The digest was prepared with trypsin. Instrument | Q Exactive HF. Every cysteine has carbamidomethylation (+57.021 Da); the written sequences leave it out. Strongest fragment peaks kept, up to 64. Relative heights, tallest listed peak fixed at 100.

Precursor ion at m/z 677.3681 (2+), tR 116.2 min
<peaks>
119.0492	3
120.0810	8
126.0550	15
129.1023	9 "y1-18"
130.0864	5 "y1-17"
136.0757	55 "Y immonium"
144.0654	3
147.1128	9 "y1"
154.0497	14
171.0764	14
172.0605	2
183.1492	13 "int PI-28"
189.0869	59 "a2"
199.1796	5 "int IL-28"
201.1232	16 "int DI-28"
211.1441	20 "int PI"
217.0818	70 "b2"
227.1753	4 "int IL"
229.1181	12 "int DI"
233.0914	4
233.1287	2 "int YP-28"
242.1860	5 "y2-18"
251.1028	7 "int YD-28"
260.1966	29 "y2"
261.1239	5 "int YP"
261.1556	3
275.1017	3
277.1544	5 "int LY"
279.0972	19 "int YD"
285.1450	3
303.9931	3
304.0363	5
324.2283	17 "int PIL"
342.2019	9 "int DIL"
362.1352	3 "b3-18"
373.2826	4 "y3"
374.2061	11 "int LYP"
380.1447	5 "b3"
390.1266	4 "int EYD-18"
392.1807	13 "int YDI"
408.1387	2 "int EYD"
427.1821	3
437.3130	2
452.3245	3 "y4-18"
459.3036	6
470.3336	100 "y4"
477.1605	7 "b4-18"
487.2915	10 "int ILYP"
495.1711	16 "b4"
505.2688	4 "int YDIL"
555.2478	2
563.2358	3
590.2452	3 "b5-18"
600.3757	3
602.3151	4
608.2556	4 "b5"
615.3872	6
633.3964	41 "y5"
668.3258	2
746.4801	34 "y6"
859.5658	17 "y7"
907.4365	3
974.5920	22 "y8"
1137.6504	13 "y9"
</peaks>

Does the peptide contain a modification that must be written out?
The answer is no.

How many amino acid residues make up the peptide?
11 amino acid residues.

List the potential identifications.
SEYDILYPILK, 0.99

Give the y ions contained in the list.
y1, y2, y3, y4, y5, y6, y7, y8 and y9.